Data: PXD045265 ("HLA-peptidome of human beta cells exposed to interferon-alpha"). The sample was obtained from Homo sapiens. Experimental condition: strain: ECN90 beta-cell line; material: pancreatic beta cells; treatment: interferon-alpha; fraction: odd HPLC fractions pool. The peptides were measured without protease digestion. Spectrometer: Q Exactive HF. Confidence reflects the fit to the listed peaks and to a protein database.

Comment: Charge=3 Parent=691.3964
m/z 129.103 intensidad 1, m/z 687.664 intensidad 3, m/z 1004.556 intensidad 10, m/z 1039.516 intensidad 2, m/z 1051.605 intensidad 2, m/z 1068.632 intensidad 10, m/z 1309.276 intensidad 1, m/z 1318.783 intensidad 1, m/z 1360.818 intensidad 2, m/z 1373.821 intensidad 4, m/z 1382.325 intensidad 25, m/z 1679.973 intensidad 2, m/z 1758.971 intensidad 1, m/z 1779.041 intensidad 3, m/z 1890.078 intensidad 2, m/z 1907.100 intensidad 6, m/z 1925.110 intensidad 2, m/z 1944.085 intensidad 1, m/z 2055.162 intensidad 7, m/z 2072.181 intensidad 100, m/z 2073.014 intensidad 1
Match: KGKGKGNKAAQPGSGKGKVQF
Match confidence: 90%
Could also be: none in contention
Modifications: none
Share of listed intensity explained: 73%
Backbone bonds with an ion: 6 of 20
Source protein: Lupus La protein (SSB, P05455)
Location: 337-357
Neutral mass: 2071.167 Da
Residues whose order the peaks leave open: G2-K3, G4-Q11, P12-K18
Ion assignments: 1004.556 y10+, 1051.605 b11-NH3+, 1068.632 b11+, 1679.973 b18+, 1758.971 y18+, 1779.041 b19+, 1890.078 b20-NH3+, 1907.100 b20+, 1944.085 y20+, 2072.181 p+